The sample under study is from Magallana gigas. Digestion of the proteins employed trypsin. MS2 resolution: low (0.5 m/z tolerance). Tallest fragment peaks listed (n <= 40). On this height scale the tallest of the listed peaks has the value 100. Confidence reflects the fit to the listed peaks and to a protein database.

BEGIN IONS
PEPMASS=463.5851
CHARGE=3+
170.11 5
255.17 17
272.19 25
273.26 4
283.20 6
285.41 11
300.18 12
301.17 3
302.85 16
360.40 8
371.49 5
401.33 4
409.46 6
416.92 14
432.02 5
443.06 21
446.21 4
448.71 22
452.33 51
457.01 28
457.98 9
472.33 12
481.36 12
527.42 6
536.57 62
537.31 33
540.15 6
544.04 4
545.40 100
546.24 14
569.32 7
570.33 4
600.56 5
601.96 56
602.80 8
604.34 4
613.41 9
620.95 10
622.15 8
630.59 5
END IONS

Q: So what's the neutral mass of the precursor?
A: That works out to 1387.733 Da: (m/z − 1.00728) × 3.

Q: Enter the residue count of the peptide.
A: Its length is 11 residues.

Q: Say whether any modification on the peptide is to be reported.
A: No modifications to list.

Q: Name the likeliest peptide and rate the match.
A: WLQELDSLKEK, very high, 99%

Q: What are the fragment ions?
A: {"545.40": "y9++", "601.96": "y10++", "272.19": "a2", "302.85": "y5++", "416.92": "y7++", "300.18": "b2", "481.36": "y8++", "472.33": "y8-H2O++", "360.40": "y6++", "540.15": "b4-NH3", "604.34": "y5"}

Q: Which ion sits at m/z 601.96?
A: For m/z 601.96, the assignment is y10++: the last 10 residues (LQELDSLKEK), charge 2+.

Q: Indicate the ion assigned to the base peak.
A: It is y9++ at m/z 545.40: the last 9 residues (QELDSLKEK), charge 2+.

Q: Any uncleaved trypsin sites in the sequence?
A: The sequence shows 1: after K9.